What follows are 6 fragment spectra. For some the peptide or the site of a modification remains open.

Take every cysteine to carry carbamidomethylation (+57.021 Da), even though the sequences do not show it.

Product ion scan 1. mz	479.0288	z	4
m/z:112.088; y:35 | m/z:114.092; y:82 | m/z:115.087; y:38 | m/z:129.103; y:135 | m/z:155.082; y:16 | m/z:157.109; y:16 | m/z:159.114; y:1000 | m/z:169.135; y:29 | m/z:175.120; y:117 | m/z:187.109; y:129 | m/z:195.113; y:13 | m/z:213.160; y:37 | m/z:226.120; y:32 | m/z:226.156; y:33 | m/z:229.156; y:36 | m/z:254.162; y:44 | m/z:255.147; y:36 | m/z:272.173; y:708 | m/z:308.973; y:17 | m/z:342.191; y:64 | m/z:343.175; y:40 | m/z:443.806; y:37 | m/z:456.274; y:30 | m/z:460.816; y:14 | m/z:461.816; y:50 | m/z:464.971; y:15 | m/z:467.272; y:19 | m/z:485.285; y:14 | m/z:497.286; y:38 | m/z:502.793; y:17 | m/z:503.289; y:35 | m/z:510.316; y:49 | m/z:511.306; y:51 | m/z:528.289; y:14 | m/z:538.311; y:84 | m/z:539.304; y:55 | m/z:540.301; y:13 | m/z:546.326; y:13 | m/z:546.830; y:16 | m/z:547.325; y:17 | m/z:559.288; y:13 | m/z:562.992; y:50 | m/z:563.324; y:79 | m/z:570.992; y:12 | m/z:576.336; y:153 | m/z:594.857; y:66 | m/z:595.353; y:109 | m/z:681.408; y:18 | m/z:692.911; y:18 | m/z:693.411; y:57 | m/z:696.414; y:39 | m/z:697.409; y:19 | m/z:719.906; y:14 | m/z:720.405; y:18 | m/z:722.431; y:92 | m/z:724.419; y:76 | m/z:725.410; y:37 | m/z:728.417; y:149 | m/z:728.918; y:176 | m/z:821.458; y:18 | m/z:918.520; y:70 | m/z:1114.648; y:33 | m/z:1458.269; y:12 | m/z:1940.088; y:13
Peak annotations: 175.12 y1 | 272.17 y2 | 497.29 y4 | 722.43 y6 | 546.33 y10^2 | 594.86 y11^2 | 692.91 y13^2 | 576.34 y16^3 | 187.11 b2 | 821.46 b16^2 | 157.11 y1-H2O | 254.16 y2-H2O | 255.15 y2-NH3 | 918.52 y8-NH3 | 226.12 b3-H2O | 159.11 a2 | 155.08 internal PG | 226.16 internal PK | 343.18 internal GQ(+0.98)R | 467.27 internal PGVGR | 112.09 immonium R-NH3 | 546.83 y10^2 13C
Candidates:
1) SVGQ(+0.98)RPVPGVGRPKPQPR: likely, 65%
2) SVGQRPVPGVGRPKPQPR selected as M+1: unlikely, 20%
3) anything else: unlikely, 15%
Taxon: Homo sapiens

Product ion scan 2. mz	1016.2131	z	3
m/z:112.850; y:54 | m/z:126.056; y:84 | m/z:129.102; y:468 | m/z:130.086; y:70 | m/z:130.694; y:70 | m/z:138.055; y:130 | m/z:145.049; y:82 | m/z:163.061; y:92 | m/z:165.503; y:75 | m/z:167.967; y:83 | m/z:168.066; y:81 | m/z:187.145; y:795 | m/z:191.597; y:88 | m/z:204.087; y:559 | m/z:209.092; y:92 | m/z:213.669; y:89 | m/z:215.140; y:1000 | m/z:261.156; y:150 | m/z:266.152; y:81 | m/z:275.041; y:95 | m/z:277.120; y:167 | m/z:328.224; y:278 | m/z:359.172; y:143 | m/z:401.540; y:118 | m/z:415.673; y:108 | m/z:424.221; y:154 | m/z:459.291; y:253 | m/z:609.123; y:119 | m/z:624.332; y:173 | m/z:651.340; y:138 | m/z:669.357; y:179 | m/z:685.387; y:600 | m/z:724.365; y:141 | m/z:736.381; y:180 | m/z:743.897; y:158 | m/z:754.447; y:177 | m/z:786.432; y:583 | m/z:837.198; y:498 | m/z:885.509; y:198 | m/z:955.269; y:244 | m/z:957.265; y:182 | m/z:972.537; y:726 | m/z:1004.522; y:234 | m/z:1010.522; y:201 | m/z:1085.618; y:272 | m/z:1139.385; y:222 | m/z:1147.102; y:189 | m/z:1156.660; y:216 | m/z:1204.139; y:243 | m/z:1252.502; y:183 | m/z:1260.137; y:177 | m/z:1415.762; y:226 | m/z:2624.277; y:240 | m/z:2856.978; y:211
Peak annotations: 459.29 y4 | 685.39 y6 | 786.43 y7 | 885.51 y8 | 972.54 y9 | 1085.62 y10 | 1156.66 y11 | 1415.76 y13 | 743.90 y14^2 | 1004.52 y19^2 | 1147.10 y22^2 | 754.45 b7 | 724.37 b14^2 | 129.10 y1-H2O | 130.09 y1-NH3 | 624.33 b6-NH3 | 1010.52 precursor-NH3^3
Candidates:
1) IKDNGIIGDIYSTGLAMQALSVTPEPSKK: probable, 90%
Taxon: Homo sapiens

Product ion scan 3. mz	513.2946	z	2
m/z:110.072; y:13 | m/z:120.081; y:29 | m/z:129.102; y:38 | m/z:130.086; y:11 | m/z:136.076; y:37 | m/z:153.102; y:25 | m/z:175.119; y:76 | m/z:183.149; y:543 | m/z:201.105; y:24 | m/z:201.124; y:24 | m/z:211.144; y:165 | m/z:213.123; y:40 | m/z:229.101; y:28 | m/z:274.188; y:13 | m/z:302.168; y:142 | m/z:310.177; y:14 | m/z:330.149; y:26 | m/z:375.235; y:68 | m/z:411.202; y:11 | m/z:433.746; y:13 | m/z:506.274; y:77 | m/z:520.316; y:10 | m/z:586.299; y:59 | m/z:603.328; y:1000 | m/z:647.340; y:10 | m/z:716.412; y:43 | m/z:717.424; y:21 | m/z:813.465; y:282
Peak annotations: 175.12 y1 | 274.19 y2 | 375.24 y3 | 506.27 y4 | 603.33 y5 | 302.17 y5^2 | 716.41 y6 | 813.47 y7 | 213.12 b2 | 310.18 b3 | 520.32 b5 | 586.30 y5-NH3 | 183.15 internal PL-CO | 201.11 internal PM-CO | 201.12 internal TV | 211.14 internal PL | 229.10 internal PM | 330.15 internal PMT
Candidates:
1) (+42.01)-AVPLPMTVR: confident, 99%

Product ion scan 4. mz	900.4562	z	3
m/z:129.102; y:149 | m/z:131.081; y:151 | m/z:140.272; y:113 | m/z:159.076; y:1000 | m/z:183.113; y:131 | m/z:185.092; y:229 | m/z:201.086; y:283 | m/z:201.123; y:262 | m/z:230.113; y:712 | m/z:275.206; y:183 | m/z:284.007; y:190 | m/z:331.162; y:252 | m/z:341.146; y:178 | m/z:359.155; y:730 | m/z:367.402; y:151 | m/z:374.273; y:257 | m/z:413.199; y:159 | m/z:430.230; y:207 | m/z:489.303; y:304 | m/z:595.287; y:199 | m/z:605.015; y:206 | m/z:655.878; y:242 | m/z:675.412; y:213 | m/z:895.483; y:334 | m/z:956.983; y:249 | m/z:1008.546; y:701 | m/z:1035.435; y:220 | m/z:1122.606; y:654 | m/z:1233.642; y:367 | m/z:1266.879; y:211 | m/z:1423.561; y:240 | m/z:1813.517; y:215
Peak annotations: 275.21 y2 | 374.27 y3 | 489.30 y4 | 675.41 y6 | 895.48 y8 | 1122.61 y10 | 956.98 y17^2 | 159.08 b2 | 230.11 b3 | 359.16 b4 | 129.10 y1-H2O | 1233.64 y11-NH3 | 341.15 b4-H2O | 131.08 a2 | 331.16 a4 | 201.09 internal AE
Candidates:
1) TGAEVDITGMTM(+15.99)LLQNLGYSVDVKK: possible, 50%
2) TGAEVDITGM(+15.99)TMLLQNLGYSVDVKK: possible, 40%
Taxon: Homo sapiens

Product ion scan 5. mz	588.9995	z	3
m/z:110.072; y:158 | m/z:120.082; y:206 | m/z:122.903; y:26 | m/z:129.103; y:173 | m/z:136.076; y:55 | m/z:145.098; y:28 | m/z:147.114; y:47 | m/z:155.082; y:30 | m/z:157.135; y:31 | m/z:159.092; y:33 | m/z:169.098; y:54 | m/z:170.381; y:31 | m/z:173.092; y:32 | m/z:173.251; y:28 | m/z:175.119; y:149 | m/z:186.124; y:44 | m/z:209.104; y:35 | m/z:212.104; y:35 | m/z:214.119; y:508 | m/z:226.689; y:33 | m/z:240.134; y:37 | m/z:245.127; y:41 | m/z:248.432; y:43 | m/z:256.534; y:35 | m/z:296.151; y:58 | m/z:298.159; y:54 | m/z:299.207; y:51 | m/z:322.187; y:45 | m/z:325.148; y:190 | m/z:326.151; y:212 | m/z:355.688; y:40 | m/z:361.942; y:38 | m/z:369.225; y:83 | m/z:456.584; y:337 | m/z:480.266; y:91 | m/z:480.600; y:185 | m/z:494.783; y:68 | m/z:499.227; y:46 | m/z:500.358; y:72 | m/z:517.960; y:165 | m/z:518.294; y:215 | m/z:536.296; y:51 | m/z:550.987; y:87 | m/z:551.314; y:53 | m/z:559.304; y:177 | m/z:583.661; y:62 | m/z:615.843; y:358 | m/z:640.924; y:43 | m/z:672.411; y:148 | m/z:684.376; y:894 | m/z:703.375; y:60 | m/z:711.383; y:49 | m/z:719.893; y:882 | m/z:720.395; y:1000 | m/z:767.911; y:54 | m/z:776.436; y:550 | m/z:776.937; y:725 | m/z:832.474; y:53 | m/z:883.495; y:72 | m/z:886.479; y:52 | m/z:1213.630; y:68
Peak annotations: 175.12 y1 | 494.78 y8^2 | 559.30 y9^2 | 615.84 y10^2 | 684.38 y11^2 | 719.89 y12^2 | 776.44 y13^2 | 517.96 y13^3 | 550.99 y14^3 | 214.12 b3 | 245.13 y2-NH3 | 711.38 y12-NH3^2 | 186.12 a3 | 209.10 internal AH | 322.19 internal LAH | 536.30 internal HLER | 110.07 immonium H | 518.29 y13^3 13C | 720.40 y12^2 13C | 776.94 y13^2 13C
Candidates:
1) GGVLAHLERLETQVSR: probable, 90%
Taxon: Homo sapiens

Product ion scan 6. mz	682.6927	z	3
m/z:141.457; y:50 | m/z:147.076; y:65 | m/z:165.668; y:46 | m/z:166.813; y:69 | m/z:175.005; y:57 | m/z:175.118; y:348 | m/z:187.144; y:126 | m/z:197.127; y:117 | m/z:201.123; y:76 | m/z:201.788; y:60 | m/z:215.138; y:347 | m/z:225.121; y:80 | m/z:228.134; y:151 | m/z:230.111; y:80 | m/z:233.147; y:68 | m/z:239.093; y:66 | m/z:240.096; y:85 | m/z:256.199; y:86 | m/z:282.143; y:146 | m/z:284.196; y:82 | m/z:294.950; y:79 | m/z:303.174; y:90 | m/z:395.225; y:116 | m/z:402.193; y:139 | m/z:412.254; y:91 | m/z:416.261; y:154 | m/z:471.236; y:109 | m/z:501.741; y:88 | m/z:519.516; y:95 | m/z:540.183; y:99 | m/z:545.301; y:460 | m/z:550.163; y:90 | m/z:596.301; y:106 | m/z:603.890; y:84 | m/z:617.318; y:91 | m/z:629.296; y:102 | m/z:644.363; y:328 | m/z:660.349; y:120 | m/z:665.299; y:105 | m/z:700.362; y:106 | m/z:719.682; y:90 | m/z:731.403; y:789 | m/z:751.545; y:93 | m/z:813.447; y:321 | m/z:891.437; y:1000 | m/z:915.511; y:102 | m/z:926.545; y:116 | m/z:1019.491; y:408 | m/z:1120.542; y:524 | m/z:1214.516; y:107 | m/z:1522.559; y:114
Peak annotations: 175.12 y1 | 303.17 y2 | 416.26 y3 | 545.30 y4 | 644.36 y5 | 731.40 y6 | 891.44 y7 | 1019.49 y8 | 1120.54 y9 | 617.32 y10^2 | 813.45 b7 | 926.55 b8 | 501.74 y8-NH3^2 | 225.12 b2-H2O | 215.14 a2 | 228.13 internal NI | 230.11 internal TQ
Candidates:
1) (+42.01)-ISSNIQKITQCSVEIQR: likely, 65%
2) ISSNIQK(+42.01)ITQCSVEIQR: unlikely, 30%
Taxon: Homo sapiens

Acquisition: The sample was prepared from Homo sapiens. Cleaved with trypsin. Fragmentation used: HCD.